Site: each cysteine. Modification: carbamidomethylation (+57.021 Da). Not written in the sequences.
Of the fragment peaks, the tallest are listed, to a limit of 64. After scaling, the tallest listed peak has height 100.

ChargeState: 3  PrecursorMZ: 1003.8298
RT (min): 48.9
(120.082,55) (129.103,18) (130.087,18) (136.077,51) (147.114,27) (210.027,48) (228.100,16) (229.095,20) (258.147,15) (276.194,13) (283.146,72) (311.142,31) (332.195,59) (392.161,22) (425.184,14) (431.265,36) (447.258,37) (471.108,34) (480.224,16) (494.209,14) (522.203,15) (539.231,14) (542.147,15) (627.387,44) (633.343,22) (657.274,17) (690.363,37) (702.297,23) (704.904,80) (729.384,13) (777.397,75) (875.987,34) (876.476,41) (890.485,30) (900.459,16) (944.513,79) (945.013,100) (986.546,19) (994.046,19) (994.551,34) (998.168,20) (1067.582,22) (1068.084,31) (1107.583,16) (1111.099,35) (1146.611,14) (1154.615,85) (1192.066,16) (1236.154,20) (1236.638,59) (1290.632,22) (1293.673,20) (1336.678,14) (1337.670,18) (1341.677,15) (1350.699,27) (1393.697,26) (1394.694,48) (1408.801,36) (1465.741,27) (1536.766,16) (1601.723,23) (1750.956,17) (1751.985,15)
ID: FYNNYSSFVHGGLDAPNRETLPVVGQK
Estimated confidence: 98%
Competing matches: none
Mods: none | Molecular formula: C136H201N37O41 | Intensity explained: 61% | Source protein: Ras GTPase-activating protein-binding protein 2 (LOC113493164, A0A7E5VES6) | Position in protein: 34-60 | Taxon: Trichoplusia ni | Order not shown by the fragments: F1-Y2, G11-D14, A15-L21, P22-V23, G25-Q26
Ions assigned: 120.08 (imm. F), 129.10 (y1-H2O), 130.09 (y1-NH3), 136.08 (imm. Y), 147.11 (y1), 229.10 (int(NN)), 258.15 (y2-NH3), 283.15 (a2), 311.14 (b2), 332.20 (y3), 392.16 (int(YNN)), 425.18 (b3), 431.27 (y4), 522.20 (b4-NH3), 539.23 (b4), 627.39 (y6), 702.30 (b5), 704.90 (y13^2+), 875.99 (y17^2+), 900.46 (y25^3+), 944.51 (y18^2+), 945.01 (y18^2+ isotope), 994.05 (y19^2+), 994.55 (y19^2+ isotope), 998.17 (prec-NH3^3+), 1067.58 (y20^2+), 1068.08 (y20^2+ isotope), 1111.10 (y21^2+), 1154.62 (y22^2+), 1192.07 (b21^2+), 1236.15 (y23^2+), 1341.68 (y25-NH3^2+), 1408.80 (y13), 1601.72 (b14), 1750.96 (y17)

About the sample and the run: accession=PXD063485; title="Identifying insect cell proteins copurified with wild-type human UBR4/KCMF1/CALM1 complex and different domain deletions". The sample derives from Trichoplusia ni. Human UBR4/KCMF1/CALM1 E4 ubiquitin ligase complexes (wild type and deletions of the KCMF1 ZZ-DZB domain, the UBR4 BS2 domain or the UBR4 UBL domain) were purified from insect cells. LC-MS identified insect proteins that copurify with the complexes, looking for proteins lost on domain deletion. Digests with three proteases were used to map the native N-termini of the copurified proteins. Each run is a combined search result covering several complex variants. The sample: strain: High Five cells; material: purified recombinant human UBR4/KCMF1/CALM1 complex with copurified insect proteins; extract: HisTrap affinity and size-exclusion purification. Protein digestion was performed with trypsin. Note that the data were acquired on Orbitrap Exploris 480 with HCD fragmentation.